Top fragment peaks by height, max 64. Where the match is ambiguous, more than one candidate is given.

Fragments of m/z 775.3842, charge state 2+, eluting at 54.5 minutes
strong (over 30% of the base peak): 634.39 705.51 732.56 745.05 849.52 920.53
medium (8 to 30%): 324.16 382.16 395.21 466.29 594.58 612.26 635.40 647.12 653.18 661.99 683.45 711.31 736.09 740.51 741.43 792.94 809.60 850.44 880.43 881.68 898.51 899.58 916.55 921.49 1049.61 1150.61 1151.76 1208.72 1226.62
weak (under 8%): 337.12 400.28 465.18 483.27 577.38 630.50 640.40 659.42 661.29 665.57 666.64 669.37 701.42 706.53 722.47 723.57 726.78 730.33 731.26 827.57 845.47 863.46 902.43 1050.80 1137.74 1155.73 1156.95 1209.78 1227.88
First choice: EVK[Carbamyl]TEAGSAPAAAPAH [fairly confident]
Modifications: carbamylation on K3 | Observed mass: 1548.754 Da
Peak assignments: y3 = 324.16, y4 = 395.21, y5 = 466.29, y7 = 634.39, y8 = 705.51, y10 = 849.52, y11 = 920.53, y12 = 1049.61, y13 = 1150.61, b3 = 400.28, b5 = 630.50, b6 = 701.42, b8 = 845.47, b9 = 916.55, b12 = 1155.73, b13 = 1226.62, y11-H2O = 902.43, b4-H2O = 483.27, b6-H2O = 683.45, b7-H2O = 740.51, b8-H2O = 827.57, b9-H2O = 898.51, b12-H2O = 1137.74, b13-H2O = 1208.72, y7 iso1 = 635.40, y8 iso1 = 706.53, y10 iso1 = 850.44, y11 iso1 = 921.49, y12 iso1 = 1050.80, y13 iso1 = 1151.76

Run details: Species listed for the study: Triticum aestivum and [Pennisetum] glaucum subsp. monodii. Experimental condition: extract: total protein, SDS-PAGE pre-fractionated, in-gel tryptic digest. Proteolytic enzyme: trypsin. MS/MS on LTQ Orbitrap Elite, fragmentation by CID. Fragments were measured at unit resolution, so match them within 0.5 m/z.